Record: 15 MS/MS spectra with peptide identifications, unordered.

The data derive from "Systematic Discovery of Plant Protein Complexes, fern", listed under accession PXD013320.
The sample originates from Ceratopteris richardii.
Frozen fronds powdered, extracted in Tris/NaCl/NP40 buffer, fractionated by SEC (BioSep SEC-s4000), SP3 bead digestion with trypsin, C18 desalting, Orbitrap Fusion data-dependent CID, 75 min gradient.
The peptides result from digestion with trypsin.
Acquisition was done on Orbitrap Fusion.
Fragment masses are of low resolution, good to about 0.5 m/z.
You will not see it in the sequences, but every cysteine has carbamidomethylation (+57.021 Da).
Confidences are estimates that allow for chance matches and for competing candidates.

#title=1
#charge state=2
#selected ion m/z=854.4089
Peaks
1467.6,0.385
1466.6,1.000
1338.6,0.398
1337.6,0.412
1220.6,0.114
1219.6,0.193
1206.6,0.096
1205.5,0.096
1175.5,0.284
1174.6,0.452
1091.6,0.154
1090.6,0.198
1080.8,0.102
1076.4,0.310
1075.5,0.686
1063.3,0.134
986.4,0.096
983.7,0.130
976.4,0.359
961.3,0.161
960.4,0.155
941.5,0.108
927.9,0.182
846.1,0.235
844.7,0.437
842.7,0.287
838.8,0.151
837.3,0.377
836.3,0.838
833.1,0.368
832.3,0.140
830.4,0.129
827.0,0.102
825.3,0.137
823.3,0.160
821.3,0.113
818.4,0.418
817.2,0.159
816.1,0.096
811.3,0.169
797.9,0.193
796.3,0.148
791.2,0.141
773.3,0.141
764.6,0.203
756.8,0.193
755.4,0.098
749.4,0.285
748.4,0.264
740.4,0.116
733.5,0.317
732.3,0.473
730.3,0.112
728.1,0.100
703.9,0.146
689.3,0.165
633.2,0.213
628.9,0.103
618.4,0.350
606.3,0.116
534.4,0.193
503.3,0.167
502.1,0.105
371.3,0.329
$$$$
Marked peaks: 503.3 -> y4, 618.4 -> y5 +N(+0.98), 732.3 -> y6 +N, 960.4 -> y8 +DI, 1075.5 -> y9 +D, 1174.6 -> y10 +V, 1337.6 -> y11 +Y, 1466.6 -> y12 +E, 797.9 -> y13^2 +Q, 371.3 -> b3 +IQE, 534.4 -> b4 +Y, 633.2 -> b5 +V, 748.4 -> b6 +D, 976.4 -> b8 +DI, 1090.6 -> b9 +N, 1205.5 -> b10 +N(+0.98), 730.3 -> b6-18, 1076.4 -> y9 M+1, 1091.6 -> b9 M+1, 1175.5 -> y10 M+1, 1338.6 -> y11 M+1, 1467.6 -> y12 M+1
Likeliest peptide: IQEYVDDINN(+0.98)NIEK (0.90); IQEYVDDIN(+0.98)NNIEK (0.05)
Mods: deamidation on N10 | Calculated monoisotopic mass: 1706.7999 Da | Bonds covered: 9 of 13 | From protein: Peptidase M20 dimerisation domain-containing protein (KP509_16G002200, A0A8T2SZU3) | Position in protein: 100-113

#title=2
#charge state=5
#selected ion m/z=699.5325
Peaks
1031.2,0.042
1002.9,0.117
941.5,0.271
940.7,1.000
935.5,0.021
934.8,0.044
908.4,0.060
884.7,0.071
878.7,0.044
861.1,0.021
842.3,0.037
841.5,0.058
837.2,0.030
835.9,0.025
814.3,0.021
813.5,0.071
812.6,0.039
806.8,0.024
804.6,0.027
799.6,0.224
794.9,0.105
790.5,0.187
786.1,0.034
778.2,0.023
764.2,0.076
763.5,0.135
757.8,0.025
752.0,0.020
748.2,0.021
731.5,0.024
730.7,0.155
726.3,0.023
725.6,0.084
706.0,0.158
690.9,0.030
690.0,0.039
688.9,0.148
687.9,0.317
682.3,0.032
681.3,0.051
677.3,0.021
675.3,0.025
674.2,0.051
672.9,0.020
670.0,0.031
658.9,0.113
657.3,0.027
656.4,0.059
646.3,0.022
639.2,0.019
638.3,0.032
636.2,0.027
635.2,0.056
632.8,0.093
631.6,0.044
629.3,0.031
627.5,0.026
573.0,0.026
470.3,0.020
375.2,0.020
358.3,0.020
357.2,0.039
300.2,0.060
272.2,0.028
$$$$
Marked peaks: 658.9 -> y19^3, 687.9 -> y20^3 +S, 725.6 -> y21^3 +L, 763.5 -> y22^3 +N, 940.7 -> y27^3, 1002.9 -> y29^3 +SV, 300.2 -> b2 +LW, 674.2 -> b6, 790.5 -> b22^3, 656.4 -> b6-18, 657.3 -> b6-18 M+1, 675.3 -> b6 M+1
Likeliest peptide: LWSTSVPAESFNLSAFNAGHHDEANQAHANAAK via the M+1 peak (0.95)
Mods: none | Calculated monoisotopic mass: 3491.6243 Da | Bonds covered: 8 of 32 | From protein: Alpha-1,4 glucan phosphorylase (KP509_11G073600, A0A8T2TR40) | Position in protein: 317-349

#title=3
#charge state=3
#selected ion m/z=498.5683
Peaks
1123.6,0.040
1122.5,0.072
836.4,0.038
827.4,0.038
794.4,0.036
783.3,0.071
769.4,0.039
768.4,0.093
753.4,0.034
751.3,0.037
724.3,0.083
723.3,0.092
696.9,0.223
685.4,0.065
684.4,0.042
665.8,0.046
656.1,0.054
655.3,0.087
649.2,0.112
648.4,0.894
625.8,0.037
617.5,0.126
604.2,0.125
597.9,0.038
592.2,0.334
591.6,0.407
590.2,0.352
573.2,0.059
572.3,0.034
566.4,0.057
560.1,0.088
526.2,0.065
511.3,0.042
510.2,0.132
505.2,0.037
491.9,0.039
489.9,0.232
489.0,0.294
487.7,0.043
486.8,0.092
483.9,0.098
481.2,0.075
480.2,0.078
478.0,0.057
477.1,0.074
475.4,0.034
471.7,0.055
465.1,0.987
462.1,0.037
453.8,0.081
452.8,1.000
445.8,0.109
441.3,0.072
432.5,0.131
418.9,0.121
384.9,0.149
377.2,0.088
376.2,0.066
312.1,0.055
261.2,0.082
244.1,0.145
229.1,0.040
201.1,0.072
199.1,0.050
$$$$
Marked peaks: 261.2 -> y3 +GGK, 376.2 -> y4 +N(+0.98), 505.2 -> y5 +E, 604.2 -> y6 +V, 452.8 -> y8^2 +YH, 510.2 -> y9^2 +D, 591.6 -> y10^2 +Y, 648.4 -> y11^2 +L, 696.9 -> y12^2 +P, 465.1 -> y12^3, 199.1 -> b2 +TP, 312.1 -> b3 +L, 475.4 -> b4 +Y, 590.2 -> b5 +D, 753.4 -> b6 +Y, 377.2 -> b6^2, 445.8 -> b7^2 +H, 560.1 -> b9^2 +VE, 617.5 -> b10^2 +N(+0.98), 244.1 -> y3-17, 723.3 -> y7-18, 572.3 -> b5-18
Likeliest peptide: TPLYDYHVEN(+0.98)GGK (0.99)
Mods: deamidation on N10 | Calculated monoisotopic mass: 1492.6834 Da | Bonds covered: 10 of 12 | From protein: Aminomethyltransferase (KP509_22G062500, A0A8T2S6V1) | Position in protein: 48-60

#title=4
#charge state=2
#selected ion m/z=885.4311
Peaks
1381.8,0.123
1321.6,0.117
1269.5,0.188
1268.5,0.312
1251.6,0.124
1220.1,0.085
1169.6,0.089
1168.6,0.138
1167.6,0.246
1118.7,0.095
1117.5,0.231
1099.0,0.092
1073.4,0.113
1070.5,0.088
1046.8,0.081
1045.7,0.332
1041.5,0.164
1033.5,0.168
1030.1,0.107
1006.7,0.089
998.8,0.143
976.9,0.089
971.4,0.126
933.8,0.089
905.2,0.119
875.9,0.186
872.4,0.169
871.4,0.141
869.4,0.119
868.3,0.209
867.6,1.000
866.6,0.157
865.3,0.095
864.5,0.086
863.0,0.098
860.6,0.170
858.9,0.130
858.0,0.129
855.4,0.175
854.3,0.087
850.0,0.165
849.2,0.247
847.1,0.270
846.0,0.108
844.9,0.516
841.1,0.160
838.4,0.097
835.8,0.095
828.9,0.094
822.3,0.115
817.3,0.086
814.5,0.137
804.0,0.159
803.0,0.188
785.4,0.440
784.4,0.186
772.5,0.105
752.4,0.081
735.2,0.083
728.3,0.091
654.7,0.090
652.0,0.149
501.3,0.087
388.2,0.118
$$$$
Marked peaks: 822.3 -> y8, 1167.6 -> y12, 1268.5 -> y13 +T, 1381.8 -> y14 +I, 388.2 -> b3 +NCI, 501.3 -> b4 +I, 860.6 -> b8, 1117.5 -> b11 +SGI, 1321.6 -> b13 +GF, 728.3 -> b7-18, 875.9 -> precursor-18^2, 1118.7 -> b11 M+1, 1168.6 -> y12 M+1, 1269.5 -> y13 M+1
Likeliest peptide: NCIITGSNSGIGFETAK via the M+1 peak (0.85)
Mods: only the fixed ones | Calculated monoisotopic mass: 1767.8461 Da | Bonds covered: 7 of 16 | From protein: Dehydrogenase/reductase SDR family member 12 (KP509_08G069900, A0A8T2UB14) | Position in protein: 45-61

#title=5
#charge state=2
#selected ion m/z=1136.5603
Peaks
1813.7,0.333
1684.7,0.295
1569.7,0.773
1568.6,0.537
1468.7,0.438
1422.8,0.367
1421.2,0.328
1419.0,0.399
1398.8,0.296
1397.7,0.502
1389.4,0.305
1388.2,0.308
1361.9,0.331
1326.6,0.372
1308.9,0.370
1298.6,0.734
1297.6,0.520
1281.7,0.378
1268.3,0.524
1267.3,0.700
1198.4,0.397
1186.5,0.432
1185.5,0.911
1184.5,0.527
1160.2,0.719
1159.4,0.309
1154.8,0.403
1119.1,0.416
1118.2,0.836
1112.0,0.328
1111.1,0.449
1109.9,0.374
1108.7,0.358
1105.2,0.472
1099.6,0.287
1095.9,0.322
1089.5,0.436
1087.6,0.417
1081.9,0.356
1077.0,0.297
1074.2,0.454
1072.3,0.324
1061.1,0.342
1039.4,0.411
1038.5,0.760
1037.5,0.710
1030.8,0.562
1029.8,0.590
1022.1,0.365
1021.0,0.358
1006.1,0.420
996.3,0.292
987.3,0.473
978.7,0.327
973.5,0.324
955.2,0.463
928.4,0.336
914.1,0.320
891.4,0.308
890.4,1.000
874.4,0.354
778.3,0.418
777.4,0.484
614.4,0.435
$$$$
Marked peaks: 614.4 -> y6, 777.4 -> y7 +Y, 890.4 -> y8 +L, 1037.5 -> y9 +F, 1184.5 -> y10 +F, 1297.6 -> y11 +L, 1568.6 -> y14 +GDV, 874.4 -> b9, 973.5 -> b10 +V, 891.4 -> y8 M+1
Likeliest peptide: LVASSEDGDVLFFLYSGHGTR via the M+2 peak (0.90)
Mods: none | Calculated monoisotopic mass: 2269.1015 Da | Bonds covered: 8 of 20 | From protein: Peptidase C14 caspase domain-containing protein (KP509_03G019900, A0A8T2V535) | Position in protein: 69-89

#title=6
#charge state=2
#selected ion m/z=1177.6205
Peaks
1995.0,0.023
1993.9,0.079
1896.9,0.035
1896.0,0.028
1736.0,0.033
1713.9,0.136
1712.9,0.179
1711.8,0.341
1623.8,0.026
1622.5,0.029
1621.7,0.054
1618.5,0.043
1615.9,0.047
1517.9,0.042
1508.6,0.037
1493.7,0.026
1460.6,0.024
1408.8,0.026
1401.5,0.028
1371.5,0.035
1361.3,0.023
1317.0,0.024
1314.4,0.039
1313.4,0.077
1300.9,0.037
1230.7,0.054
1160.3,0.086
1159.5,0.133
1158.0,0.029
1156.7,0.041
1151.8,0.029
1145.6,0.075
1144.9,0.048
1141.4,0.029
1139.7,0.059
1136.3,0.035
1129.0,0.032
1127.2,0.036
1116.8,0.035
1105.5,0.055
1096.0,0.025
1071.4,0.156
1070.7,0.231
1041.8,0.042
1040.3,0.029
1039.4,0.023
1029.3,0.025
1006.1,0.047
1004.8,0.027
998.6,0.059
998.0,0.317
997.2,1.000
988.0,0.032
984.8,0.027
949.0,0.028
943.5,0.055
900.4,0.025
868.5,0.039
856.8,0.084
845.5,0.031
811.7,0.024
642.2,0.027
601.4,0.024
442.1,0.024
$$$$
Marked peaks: 601.4 -> y5, 845.5 -> y7 +IM, 1460.6 -> y13, 1517.9 -> y14 +G, 1711.8 -> y16 +PP, 856.8 -> y16^2, 1896.0 -> y18 +PS, 997.2 -> y19^2 +P, 1070.7 -> y20^2 +M(+15.99), 642.2 -> b6, 1040.3 -> b10, 1508.6 -> b15, 1621.7 -> b16 +I, 1622.5 -> b16 M+1, 1712.9 -> y16 M+1, 1896.9 -> y18 M+1
Likeliest peptide: VNM(+15.99)PPSPPGFSANPVIMLLDLK via the M+1 peak (0.85); VNM(+15.99)PPSPPGFSAN(+0.98)PVIMLLDLK (0.15)
Mods: oxidation on M3 | Calculated monoisotopic mass: 2352.2222 Da | Bonds covered: 10 of 21

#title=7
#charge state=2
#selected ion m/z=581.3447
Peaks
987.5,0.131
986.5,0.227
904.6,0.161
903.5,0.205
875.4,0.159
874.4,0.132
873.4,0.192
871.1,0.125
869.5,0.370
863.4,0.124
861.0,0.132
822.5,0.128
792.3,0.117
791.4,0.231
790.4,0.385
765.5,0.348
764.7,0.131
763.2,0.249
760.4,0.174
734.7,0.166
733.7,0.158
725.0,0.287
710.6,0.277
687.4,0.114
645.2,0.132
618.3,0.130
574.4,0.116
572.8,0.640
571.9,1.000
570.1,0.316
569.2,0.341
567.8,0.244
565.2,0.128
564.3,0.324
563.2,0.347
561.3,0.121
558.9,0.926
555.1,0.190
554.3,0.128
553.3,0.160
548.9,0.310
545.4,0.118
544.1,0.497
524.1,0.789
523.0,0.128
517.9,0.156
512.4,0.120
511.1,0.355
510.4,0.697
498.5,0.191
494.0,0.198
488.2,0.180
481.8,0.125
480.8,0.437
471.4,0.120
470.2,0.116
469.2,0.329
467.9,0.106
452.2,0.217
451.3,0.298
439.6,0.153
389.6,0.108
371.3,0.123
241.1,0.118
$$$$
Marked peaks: 451.3 -> y3 +YLR, 790.4 -> y6 +PLE, 903.5 -> y7 +L, 371.3 -> b3 +TRL, 710.6 -> b6 +PLE, 873.4 -> b7 +Y, 986.5 -> b8 +L, 241.1 -> b2-17, 571.9 -> precursor-18^2, 791.4 -> y6 M+1, 874.4 -> b7 M+1, 987.5 -> b8 M+1
Likeliest peptide: TRLPLEYLR via the M+1 peak (0.98)
Mods: none | Calculated monoisotopic mass: 1159.6713 Da | Bonds covered: 5 of 8 | From protein: asparagine--tRNA ligase (KP509_03G038800, A0A8T2V370) | Position in protein: 173-181

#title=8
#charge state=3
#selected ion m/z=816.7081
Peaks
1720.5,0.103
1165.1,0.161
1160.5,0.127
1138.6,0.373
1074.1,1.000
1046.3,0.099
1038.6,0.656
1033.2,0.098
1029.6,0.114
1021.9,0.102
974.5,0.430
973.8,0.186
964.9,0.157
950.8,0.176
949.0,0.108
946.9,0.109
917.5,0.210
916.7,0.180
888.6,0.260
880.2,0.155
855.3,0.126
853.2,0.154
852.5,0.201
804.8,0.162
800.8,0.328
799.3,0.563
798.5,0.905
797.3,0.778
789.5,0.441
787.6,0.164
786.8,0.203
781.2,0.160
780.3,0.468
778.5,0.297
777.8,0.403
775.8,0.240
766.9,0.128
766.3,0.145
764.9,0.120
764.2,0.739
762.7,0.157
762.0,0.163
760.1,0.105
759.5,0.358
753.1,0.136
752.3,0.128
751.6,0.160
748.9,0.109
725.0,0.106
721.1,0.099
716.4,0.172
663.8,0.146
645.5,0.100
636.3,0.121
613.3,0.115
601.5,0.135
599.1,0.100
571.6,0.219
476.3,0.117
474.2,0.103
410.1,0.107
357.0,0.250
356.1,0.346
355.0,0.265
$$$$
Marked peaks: 571.6 -> y5, 766.3 -> y13^2, 852.5 -> y15^2 +TA, 916.7 -> y17^2 +GA, 1038.6 -> y19^2 +EN(+0.98), 1074.1 -> y20^2 +A, 1138.6 -> y21^2 +E, 759.5 -> y21^3, 917.5 -> b10, 1029.6 -> y19-18^2, 1160.5 -> b12 or y10
Likeliest peptide: ATEAEN(+0.98)GATADQKPTEM(+15.99)DVDLPK (0.85)
Mods: deamidation on N6 and oxidation on M17 | Calculated monoisotopic mass: 2447.1010 Da | Bonds covered: 7 of 22 | From protein: Heat shock 70 kDa protein 14 (KP509_02G028700, A0A8T2V7T7) | Position in protein: 546-568

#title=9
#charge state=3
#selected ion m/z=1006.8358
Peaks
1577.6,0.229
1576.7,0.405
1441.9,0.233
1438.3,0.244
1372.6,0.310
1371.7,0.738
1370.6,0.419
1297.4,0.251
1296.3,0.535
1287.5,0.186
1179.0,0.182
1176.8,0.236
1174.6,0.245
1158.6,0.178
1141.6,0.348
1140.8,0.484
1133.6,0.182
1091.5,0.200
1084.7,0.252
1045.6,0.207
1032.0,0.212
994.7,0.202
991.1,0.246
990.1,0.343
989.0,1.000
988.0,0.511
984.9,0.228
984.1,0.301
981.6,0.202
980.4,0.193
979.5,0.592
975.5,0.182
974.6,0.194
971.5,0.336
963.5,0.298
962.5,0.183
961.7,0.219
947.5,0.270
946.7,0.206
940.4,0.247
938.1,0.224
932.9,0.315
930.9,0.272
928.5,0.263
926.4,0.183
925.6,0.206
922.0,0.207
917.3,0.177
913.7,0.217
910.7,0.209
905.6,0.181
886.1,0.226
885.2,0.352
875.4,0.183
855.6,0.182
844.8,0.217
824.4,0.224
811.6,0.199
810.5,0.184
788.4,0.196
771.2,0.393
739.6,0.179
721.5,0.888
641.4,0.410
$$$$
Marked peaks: 875.4 -> y7, 1174.6 -> y10 +EGI, 1287.5 -> y11 +I, 1441.9 -> y13 +PG, 721.5 -> y13^2, 771.2 -> y14^2 +V, 844.8 -> y15^2 +M(+15.99), 739.6 -> b13^2, 1576.7 -> b14 +V, 1045.6 -> y9 or y18-18^2, 1577.6 -> b14 M+1
Likeliest peptide: IDIVVNNAAEQYM(+15.99)VPGIEGINTDQIER via the M+1 peak (0.90)
Mods: oxidation on M13 | Calculated monoisotopic mass: 3016.4812 Da | Bonds covered: 6 of 26

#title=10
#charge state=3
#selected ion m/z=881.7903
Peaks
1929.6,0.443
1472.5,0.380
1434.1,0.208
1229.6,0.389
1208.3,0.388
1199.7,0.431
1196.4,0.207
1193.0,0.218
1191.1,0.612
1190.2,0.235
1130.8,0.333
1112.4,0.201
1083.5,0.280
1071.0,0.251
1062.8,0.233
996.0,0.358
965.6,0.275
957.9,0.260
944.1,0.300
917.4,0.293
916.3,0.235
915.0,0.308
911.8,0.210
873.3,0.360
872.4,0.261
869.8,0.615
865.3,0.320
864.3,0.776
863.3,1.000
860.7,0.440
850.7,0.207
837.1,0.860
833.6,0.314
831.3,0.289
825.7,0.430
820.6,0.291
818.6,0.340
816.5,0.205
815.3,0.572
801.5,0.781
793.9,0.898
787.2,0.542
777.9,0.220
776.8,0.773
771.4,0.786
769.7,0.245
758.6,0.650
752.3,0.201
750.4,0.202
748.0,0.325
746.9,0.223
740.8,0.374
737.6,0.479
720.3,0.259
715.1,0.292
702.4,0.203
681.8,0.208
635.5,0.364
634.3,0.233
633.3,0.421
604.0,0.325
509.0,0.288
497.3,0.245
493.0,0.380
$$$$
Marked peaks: 815.3 -> y8, 944.1 -> y9 +E, 633.3 -> b5, 1472.5 -> b13, 793.9 -> b15^2 +GG, 850.7 -> b16^2 +L, 915.0 -> b17^2 +E, 965.6 -> b18^2 +T, 1071.0 -> b20^2 +PI, 1208.3 -> b23^2 +TSS, 1112.4 -> b10-17 or b21-18^2, 634.3 -> b5 M+1, 816.5 -> y8 M+1
Likeliest peptide: YQVIEPLNGDPFVGGLETPITSSPL (0.90)
Mods: none | Calculated monoisotopic mass: 2642.3479 Da | Bonds covered: 8 of 24

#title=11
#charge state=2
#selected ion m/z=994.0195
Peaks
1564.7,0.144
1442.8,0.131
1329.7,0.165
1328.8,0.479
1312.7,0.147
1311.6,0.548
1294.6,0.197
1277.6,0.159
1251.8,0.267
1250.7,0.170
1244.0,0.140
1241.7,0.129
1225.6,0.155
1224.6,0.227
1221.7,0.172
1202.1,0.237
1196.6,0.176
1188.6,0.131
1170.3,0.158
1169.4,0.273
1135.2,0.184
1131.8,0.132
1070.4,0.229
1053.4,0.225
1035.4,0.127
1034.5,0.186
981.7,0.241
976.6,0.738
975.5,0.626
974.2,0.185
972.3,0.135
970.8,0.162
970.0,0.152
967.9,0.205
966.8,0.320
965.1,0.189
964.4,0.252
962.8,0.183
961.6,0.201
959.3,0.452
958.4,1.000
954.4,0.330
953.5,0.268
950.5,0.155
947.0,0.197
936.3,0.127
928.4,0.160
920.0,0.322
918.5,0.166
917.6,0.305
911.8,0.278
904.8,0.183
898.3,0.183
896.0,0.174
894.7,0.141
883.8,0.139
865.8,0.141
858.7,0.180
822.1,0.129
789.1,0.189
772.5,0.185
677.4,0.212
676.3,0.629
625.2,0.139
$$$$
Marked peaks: 676.3 -> y6, 917.6 -> y8 +QL, 1328.8 -> y12, 1442.8 -> y13 +N, 1070.4 -> b10, 1311.6 -> b12 +QL, 1564.7 -> b15 +PGV, 953.5 -> b9-18, 954.4 -> b9-17, 1053.4 -> b10-17, 1294.6 -> b12-17, 677.4 -> y6 M+1, 918.5 -> y8 M+1, 1312.7 -> b12 M+1, 1329.7 -> y12 M+1
Likeliest peptide: MNIADNPTNVQLPGVYIK (0.90)
Mods: none | Calculated monoisotopic mass: 1986.0244 Da | Bonds covered: 5 of 17

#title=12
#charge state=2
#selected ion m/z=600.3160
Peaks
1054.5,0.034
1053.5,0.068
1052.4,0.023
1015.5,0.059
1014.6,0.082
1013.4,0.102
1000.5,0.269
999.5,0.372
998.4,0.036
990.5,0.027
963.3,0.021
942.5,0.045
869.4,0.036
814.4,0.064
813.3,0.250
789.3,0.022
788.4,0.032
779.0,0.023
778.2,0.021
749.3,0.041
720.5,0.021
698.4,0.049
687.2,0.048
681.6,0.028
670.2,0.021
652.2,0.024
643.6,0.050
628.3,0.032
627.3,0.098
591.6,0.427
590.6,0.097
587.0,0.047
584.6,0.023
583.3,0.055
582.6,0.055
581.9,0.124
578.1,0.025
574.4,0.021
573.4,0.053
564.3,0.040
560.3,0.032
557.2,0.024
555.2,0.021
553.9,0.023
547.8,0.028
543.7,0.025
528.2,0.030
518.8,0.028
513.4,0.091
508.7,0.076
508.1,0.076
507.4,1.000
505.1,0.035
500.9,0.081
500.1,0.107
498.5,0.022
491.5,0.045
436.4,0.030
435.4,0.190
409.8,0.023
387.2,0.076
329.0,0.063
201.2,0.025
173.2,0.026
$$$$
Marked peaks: 513.4 -> y5, 627.3 -> y6 +N, 698.4 -> y7 +A, 813.3 -> y8 +N(+0.98), 942.5 -> y9 +E, 999.5 -> y10 +G, 500.1 -> y10^2, 201.2 -> b2 +SI, 387.2 -> b4 +GE, 573.4 -> b6 +N(+0.98)A, 687.2 -> b7 +N, 1053.5 -> b11, 555.2 -> b6-18, 173.2 -> a2, 591.6 -> precursor-18^2, 574.4 -> b6 M+1, 628.3 -> y6 M+1, 814.4 -> y8 M+1, 1000.5 -> y10 M+1, 1054.5 -> b11 M+1
Likeliest peptide: SIGEN(+0.98)ANPVAVK (0.98)
Mods: deamidation on N5 | Calculated monoisotopic mass: 1198.6194 Da | Bonds covered: 7 of 11 | From protein: Photosystem I reaction center subunit II, chloroplastic (KP509_38G011300, A0A8T2Q1M8) | Position in protein: 177-188

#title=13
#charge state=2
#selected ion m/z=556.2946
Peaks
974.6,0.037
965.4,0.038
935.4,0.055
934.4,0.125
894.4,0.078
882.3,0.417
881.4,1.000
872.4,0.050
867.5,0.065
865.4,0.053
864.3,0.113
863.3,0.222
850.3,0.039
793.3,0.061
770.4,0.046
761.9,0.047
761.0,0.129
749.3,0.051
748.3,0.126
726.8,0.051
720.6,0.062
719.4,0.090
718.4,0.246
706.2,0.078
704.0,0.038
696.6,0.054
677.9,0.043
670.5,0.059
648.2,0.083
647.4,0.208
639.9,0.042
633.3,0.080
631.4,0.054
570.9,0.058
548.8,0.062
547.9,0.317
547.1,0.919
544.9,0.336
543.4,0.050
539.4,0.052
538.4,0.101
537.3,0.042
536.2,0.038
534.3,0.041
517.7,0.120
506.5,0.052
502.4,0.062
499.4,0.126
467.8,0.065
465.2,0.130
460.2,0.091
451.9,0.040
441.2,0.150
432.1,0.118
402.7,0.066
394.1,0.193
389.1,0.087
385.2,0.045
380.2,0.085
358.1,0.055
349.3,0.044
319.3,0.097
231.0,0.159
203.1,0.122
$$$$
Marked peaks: 319.3 -> y3 +TAK, 647.4 -> y6 +SQL, 718.4 -> y7 +A, 881.4 -> y8 +Y, 441.2 -> y8^2, 231.0 -> b2 +VM, 394.1 -> b3 +Y, 465.2 -> b4 +A, 793.3 -> b7 +SQL, 894.4 -> b8 +T, 965.4 -> b9 +A, 203.1 -> a2, 432.1 -> y4 or y8-18^2, 547.1 -> precursor-18^2, 648.2 -> y6 M+1, 719.4 -> y7 M+1, 882.3 -> y8 M+1
Likeliest peptide: VMYASQLTAK (0.99)
Mods: none | Calculated monoisotopic mass: 1110.5743 Da | Bonds covered: 6 of 9 | From protein: Tr-type G domain-containing protein (KP509_25G007600, A0A8T2RPT8) | Position in protein: 713-722

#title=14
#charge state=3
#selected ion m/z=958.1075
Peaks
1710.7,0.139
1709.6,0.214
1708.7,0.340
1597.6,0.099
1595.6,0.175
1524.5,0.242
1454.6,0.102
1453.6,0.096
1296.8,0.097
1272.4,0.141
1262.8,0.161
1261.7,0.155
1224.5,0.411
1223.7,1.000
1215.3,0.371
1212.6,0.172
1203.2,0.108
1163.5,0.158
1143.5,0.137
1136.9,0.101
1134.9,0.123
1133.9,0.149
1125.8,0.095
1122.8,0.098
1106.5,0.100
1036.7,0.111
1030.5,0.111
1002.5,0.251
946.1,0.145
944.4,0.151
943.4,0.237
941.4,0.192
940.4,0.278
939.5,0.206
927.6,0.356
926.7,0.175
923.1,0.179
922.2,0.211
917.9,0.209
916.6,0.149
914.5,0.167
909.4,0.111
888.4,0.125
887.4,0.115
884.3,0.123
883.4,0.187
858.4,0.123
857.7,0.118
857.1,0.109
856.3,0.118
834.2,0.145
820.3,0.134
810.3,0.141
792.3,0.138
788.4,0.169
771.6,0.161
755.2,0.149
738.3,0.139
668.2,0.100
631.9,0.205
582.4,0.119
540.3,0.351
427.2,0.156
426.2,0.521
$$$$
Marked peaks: 426.2 -> y4, 540.3 -> y5 +N, 668.2 -> y6 +Q, 755.2 -> y7 +S, 856.3 -> y8 +T, 943.4 -> y9 +S, 1106.5 -> y10 +Y, 1163.5 -> y11 +G, 582.4 -> y11^2, 917.9 -> y17^2, 1030.5 -> y19^2 +EP, 1261.7 -> y23^2, 1453.6 -> b11, 1524.5 -> b12 +A, 1595.6 -> b13 +A, 1708.7 -> b14 +L, 883.4 -> b15^2 +G, 1223.7 -> b21^2, 1203.2 -> y22-18^2, 427.2 -> y4 M+1, 944.4 -> y9 M+1, 1454.6 -> b11 M+1, 1709.6 -> b14 M+1
Likeliest peptide: YWVTFDEPNDWAALGYSTSQNPPGR via the M+1 peak (0.99)
Mods: none | Calculated monoisotopic mass: 2870.2936 Da | Bonds covered: 14 of 24 | From protein: Beta-glucosidase (KP509_04G111300, A0A8T2V0L3) | Position in protein: 222-246

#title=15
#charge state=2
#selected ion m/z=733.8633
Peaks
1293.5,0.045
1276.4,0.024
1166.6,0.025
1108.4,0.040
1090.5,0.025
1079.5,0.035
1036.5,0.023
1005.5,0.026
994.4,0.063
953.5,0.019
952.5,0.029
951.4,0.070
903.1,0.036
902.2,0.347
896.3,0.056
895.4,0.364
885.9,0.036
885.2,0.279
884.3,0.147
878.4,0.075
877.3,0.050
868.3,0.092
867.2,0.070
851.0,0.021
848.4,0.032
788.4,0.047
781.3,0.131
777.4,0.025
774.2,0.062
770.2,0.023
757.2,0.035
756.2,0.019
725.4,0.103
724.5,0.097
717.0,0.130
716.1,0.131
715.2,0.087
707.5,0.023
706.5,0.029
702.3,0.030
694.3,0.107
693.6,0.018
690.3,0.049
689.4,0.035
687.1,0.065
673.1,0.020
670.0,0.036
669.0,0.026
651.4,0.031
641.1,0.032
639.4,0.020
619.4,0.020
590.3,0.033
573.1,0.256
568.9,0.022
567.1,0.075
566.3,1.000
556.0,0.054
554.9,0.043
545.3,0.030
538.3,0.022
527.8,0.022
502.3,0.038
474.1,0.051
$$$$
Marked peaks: 590.3 -> y5, 689.4 -> y6 +V, 788.4 -> y7 +V, 951.4 -> y8 +Y, 1079.5 -> y10 +GA, 1166.6 -> y11 +S, 777.4 -> b8, 573.1 -> y5-17, 724.5 -> precursor-18^2, 952.5 -> y8 M+1
Likeliest peptide: SPDSGAYVVETVNK via the M+1 peak (0.85)
Mods: none | Calculated monoisotopic mass: 1464.7096 Da | Bonds covered: 6 of 13 | From protein: Uncharacterized protein (KP509_12G070000, A0A8T2TMJ9) | Position in protein: 91-104